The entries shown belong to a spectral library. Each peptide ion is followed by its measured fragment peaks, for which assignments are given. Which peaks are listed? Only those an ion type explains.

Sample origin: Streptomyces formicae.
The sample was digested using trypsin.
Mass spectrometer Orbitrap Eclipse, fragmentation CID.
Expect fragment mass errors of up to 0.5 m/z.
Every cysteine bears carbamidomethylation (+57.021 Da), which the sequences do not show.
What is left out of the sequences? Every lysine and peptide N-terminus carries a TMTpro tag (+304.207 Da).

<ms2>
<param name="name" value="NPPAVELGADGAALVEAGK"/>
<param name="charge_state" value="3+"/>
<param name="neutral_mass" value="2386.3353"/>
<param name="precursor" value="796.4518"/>
<mz>419.2 451.4 452.4 508.4 509.3 579.4 691.4 698.9 708.5 709.4 734.4 807.5 808.5 840.5 905.4 912.5 920.6 941.0 969.5</mz>
<y>14 31 9 100 23 34 51 28 35 13 59 18 6 57 39 7 6 81 29</y>
<annotation>"b1" "y1" "y1 isotope" "y2" "y2 isotope" "y3" "y4-NH3" "b12 2+" "y4" "y4 isotope" "b13 2+" "y5" "y5 isotope" "b15 2+" "b16 2+" "b6" "y6" "b17 2+" "b18 2+"</annotation>
</ms2>
Probability correct: 0.99

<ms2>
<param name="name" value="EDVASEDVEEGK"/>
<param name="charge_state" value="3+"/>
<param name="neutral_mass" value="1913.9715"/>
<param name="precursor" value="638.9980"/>
<mz>319.2 383.8 451.3 459.3 508.4 509.3 525.8 566.4 575.3 619.4 648.4 704.4 719.4 720.4 732.8 748.4 766.4 767.5 806.5 935.4 936.4 1050.5 1051.5 1149.6 1150.6</mz>
<y>14 8 28 5 100 13 28 6 65 18 8 43 20 5 22 5 23 6 8 10 4 22 7 30 11</y>
<annotation>"y3 2+" "y4 2+" "y1" "b6-H2O 2+" "y2" "y2 isotope" "b7 2+" "b8-H2O 2+" "b8 2+" "y3-H2O" "b3" "b10 2+" "b4" "b4 isotope" "b11 2+" "y4-H2O" "y4" "y4 isotope" "b5" "b6" "b6 isotope" "b7" "b7 isotope" "b8" "b8 isotope"</annotation>
</ms2>
Probability correct: 0.99

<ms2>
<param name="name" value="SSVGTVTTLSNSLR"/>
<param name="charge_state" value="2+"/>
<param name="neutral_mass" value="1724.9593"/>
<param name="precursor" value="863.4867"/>
<mz>392.1 479.1 578.3 635.2 689.3 718.5 790.4 854.4 936.5 1091.6 1148.6 1150.6 1247.7 1334.9 1551.8</mz>
<y>14 15 21 18 19 14 17 100 21 26 90 22 14 27 18</y>
<annotation>"b1" "b2" "b3" "b4" "y6" "b5-H2O" "y7" "prec-H2O 2+" "b7" "y10" "y11" "b9" "y12" "y13" "b13"</annotation>
</ms2>
Probability correct: 0.98

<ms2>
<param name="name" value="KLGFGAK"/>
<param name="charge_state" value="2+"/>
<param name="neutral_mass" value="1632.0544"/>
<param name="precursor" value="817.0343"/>
<mz>451.4 579.4 709.6 737.5 783.5 784.6 808.0 850.5 851.6 896.7 897.5 907.7 1054.6 1111.7 1182.8 1183.7</mz>
<y>45 52 9 100 90 14 45 56 9 95 21 8 52 15 53 15</y>
<annotation>"y1" "y3" "a1" "b1" "y5" "y5 isotope" "prec-H2O 2+" "b2" "b2 isotope" "y6" "y6 isotope" "b3" "b4" "b5" "b6" "b6 isotope"</annotation>
</ms2>
Probability correct: 0.99

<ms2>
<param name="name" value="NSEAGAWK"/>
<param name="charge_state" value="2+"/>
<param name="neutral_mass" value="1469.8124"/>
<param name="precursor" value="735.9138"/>
<mz>419.2 451.3 452.2 506.3 607.4 635.3 637.4 706.3 707.4 708.3 709.3 726.9 763.4 765.5 834.4 836.5 947.5 965.5 1020.5 1021.6 1052.6</mz>
<y>24 83 12 15 10 42 75 86 8 25 14 100 22 55 71 50 8 25 73 17 41</y>
<annotation>"b1" "y1" "y1 isotope" "b2" "a3" "b3" "y2" "b4" "b4 isotope" "y3" "y3 isotope" "prec-H2O 2+" "b5" "y4" "b6" "y5" "y6-H2O" "y6" "b7" "b7 isotope" "y7"</annotation>
</ms2>
Probability correct: 0.99